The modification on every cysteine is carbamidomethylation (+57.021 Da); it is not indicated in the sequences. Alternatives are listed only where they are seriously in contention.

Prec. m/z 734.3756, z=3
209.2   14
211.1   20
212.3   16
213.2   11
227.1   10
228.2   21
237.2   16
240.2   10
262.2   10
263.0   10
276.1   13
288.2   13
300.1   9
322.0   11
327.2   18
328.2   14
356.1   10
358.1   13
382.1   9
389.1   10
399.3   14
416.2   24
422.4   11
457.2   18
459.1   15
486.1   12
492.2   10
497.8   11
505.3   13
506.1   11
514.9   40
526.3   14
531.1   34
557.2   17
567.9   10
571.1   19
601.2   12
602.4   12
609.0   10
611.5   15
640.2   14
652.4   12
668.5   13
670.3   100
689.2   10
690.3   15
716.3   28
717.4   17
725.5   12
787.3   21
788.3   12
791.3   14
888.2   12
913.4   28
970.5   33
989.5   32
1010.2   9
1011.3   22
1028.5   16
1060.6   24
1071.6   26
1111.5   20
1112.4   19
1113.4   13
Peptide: KYGHDEIGQLATTFNHLTR - 99%
Formula: C97H149N29O30
Theoretical neutral mass: 2200.1025 Da
Precursor error: +1.1 ppm
Explained intensity: 24%
Backbone bonds with an ion: 11 of 18
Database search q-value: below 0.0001
Protein match: Sensor histidine kinase WalK (walK, Q45614)
Species: Bacillus subtilis
Neutral mass: 2200.105 Da
Order not fixed by the main ion series: K1-H4, E6-I7, G8-Q9, T18-R19
Fragment annotation:
209.2   14 (unassigned)
211.1   20 (unassigned)
212.3   16 (unassigned)
213.2   11 (unassigned)
227.1   10 (unassigned)
228.2   21 (unassigned)
237.2   16 (unassigned)
240.2   10 (unassigned)
262.2   10 (unassigned)
263.0   10 (unassigned)
276.1   13 (y2)
288.2   13 (unassigned)
300.1   9 (unassigned)
322.0   11 (unassigned)
327.2   18 (unassigned)
328.2   14 (unassigned)
356.1   10 (unassigned)
358.1   13 (unassigned)
382.1   9 (unassigned)
389.1   10 (y3)
399.3   14 (unassigned)
416.2   24 (unassigned)
422.4   11 (b7²⁺)
457.2   18 (unassigned)
459.1   15 (unassigned)
486.1   12 (b4)
492.2   10 (unassigned)
497.8   11 (unassigned)
505.3   13 (unassigned)
506.1   11 (unassigned)
514.9   40 (b9²⁺)
526.3   14 (y4)
531.1   34 (y9²⁺)
557.2   17 (unassigned)
567.9   10 (unassigned)
571.1   19 (unassigned)
601.2   12 (b5)
602.4   12 (unassigned)
609.0   10 (unassigned)
611.5   15 (unassigned)
640.2   14 (y5)
652.4   12 (unassigned)
668.5   13 (unassigned)
670.3   100 (unassigned)
689.2   10 (unassigned)
690.3   15 (unassigned)
716.3   28 (unassigned)
717.4   17 (unassigned)
725.5   12 (unassigned)
787.3   21 (y6)
788.3   12 (y6 M+1)
791.3   14 (unassigned)
888.2   12 (unassigned)
913.4   28 (unassigned)
970.5   33 (unassigned)
989.5   32 (y8)
1010.2   9 (unassigned)
1011.3   22 (unassigned)
1028.5   16 (b9)
1060.6   24 (y9)
1071.6   26 (unassigned)
1111.5   20 (unassigned)
1112.4   19 (unassigned)
1113.4   13 (unassigned)

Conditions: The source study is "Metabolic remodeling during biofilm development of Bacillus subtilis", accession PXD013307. The sample material stems from Bacillus subtilis subsp. subtilis NCIB 3610 = ATCC 6051 = DSM 10. Experimental condition: strain: NCIB 3610; material: pellicle biofilm cells; time: 28 h. Protease: trypsin. The method of fragmentation was HCD. MS2 resolution: low (0.5 m/z tolerance).